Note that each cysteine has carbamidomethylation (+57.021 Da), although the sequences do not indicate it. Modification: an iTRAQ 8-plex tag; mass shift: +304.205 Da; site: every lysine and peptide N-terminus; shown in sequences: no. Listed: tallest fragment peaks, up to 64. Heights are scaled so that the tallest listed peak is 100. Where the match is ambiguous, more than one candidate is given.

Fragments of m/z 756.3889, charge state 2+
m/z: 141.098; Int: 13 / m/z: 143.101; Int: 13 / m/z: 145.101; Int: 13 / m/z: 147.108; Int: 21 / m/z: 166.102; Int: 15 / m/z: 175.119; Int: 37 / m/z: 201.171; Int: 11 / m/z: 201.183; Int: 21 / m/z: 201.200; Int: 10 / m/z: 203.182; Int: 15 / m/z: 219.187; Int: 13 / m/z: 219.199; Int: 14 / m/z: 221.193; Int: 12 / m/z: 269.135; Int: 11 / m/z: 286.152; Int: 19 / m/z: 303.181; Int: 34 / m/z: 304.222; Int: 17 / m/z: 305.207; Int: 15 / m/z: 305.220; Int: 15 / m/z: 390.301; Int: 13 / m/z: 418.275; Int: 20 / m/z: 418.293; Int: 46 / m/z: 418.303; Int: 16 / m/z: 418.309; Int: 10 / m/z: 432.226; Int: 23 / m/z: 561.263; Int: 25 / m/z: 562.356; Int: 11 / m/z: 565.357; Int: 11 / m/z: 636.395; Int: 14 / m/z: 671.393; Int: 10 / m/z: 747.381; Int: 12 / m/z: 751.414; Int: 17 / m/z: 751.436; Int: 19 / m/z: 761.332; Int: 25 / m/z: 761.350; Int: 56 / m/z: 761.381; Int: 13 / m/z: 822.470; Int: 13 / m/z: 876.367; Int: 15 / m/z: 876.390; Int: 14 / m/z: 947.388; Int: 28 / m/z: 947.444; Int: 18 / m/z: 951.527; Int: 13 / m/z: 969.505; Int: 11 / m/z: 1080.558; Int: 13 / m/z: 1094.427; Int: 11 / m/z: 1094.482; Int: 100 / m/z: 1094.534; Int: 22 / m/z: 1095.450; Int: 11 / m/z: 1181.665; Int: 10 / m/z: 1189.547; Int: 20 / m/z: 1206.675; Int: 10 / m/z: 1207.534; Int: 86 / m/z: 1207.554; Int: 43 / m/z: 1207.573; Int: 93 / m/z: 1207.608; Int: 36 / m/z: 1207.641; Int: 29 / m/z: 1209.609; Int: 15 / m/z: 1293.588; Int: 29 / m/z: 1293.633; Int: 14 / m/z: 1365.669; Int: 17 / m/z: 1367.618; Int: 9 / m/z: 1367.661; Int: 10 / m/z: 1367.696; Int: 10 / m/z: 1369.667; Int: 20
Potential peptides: {"LFADAEEEQR": 0.99}
Chemical formula: C58[13C]7H102N17[15N]O23
Calculated mass: 1510.7570 Da
Explained intensity: 37%
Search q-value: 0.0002
From protein: Vesicle-fusing ATPase (NSF, A0ABI7Y1H0)
Location: 407-416
Measured neutral mass: 1510.763 Da
Fragment ions: {"175.119": "y1", "286.152": "y2-17", "303.181": "y2", "390.301": "a1", "418.293": "b1", "432.226": "y3", "561.263": "y4", "565.357": "b2", "636.395": "b3", "747.381": "precursor-18^2+", "751.436": "b4", "761.350": "y6", "822.470": "b5", "876.367": "y7", "947.388": "y8", "951.527": "b6", "1080.558": "b7", "1094.482": "y9", "1209.609": "b8"}

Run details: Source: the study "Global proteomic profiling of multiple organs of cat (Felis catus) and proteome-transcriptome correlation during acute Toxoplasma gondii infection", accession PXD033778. Sample organism: Felis catus. Proteolysis: trypsin. The instrument in this experiment was TripleTOF 5600.